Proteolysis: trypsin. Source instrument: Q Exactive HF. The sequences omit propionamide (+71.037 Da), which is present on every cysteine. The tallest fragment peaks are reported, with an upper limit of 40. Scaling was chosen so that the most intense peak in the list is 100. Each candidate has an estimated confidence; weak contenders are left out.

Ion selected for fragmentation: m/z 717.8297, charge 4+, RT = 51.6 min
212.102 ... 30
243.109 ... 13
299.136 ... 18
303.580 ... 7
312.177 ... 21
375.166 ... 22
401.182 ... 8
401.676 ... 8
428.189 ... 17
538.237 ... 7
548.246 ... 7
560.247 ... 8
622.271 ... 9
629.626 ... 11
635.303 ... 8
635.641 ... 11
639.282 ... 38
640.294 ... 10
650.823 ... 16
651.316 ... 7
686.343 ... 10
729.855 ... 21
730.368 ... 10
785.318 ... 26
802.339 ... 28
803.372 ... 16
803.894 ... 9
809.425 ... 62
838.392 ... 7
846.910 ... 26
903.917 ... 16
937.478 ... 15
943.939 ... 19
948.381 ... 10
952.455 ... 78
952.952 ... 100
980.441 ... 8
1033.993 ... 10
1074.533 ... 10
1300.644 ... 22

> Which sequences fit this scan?
1. NQGGAPNYYPNSFSAPEHQPSALEHR 99%

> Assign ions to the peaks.
312.177  y2 +HR
809.425  y7
937.478  y8 +Q
1074.533  y9 +H
1300.644  y11 +PE
650.823  y11++
686.343  y12++ +A
729.855  y13++ +S
846.910  y15++ +SF
903.917  y16++ +N
952.455  y17++ +P
635.303  y17+++
1033.993  y18++ +Y
243.109  b2 +NQ
428.189  b5 +GGA
639.282  b7 +PN
802.339  b8 +Y
838.392  y15-NH3++
943.939  y17-NH3++
785.318  b8-NH3
948.381  b9-NH3
212.102  internal-PN
299.136  internal-PNS
375.166  internal-PNY
635.641  y17+++ M+1
952.952  y17++ M+1

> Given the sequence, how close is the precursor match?
-4.0 ppm, based on a calculated m/z of 717.8326.

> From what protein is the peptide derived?
Catalase (CAT, P00432), residues 397 to 422.

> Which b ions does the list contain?
b2, b5, b7 and b8.